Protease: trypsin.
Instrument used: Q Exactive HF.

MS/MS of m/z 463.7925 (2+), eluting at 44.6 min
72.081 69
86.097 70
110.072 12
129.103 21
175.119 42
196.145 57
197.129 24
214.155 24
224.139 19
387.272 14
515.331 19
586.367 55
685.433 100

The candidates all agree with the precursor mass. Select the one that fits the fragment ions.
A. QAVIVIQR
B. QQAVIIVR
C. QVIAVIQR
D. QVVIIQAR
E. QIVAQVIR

Candidate E.

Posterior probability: 0.99
Marked peaks: V immonium at 72.081, L/I immonium at 86.097, y1 at 175.119, a2 at 214.155, b2-H2O at 224.139, y3 at 387.272, y4 at 515.331, y5 at 586.367, y6 at 685.433